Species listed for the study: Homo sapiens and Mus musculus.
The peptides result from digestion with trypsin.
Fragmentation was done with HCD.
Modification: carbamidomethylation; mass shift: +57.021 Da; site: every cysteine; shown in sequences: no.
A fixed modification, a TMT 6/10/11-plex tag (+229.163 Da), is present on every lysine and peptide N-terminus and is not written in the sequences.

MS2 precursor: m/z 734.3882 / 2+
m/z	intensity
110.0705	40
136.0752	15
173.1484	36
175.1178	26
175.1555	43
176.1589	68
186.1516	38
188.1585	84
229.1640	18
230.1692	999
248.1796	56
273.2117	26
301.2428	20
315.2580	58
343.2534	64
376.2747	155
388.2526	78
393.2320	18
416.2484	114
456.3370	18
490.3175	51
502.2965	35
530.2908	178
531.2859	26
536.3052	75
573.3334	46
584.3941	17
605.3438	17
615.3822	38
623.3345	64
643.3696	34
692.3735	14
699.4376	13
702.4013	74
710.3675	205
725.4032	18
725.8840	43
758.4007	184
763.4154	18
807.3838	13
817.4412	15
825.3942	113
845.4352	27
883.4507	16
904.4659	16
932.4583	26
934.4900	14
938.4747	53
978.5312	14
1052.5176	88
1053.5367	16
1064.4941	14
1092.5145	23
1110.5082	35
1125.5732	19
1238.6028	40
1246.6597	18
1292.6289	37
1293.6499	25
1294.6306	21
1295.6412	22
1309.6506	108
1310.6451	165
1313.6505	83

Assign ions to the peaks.
376.2747 = y1 +K, 536.3052 = y2 +C, 623.3345 = y3 +S, 710.3675 = y4 +S, 825.3942 = y5 +D, 938.4747 = y6 +I, 1052.5176 = y7 +N, 416.2484 = b1 +W, 530.2908 = b2 +N, 643.3696 = b3 +I, 758.4007 = b4 +D, 845.4352 = b5 +S, 932.4583 = b6 +S, 807.3838 = y5-H2O, 388.2526 = a1, 502.2965 = a2, 615.3822 = a3, 817.4412 = a5, 904.4659 = a6, 230.1692 = cleaved tag

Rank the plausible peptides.
WNIDSSCK
Chance of being right: 0.99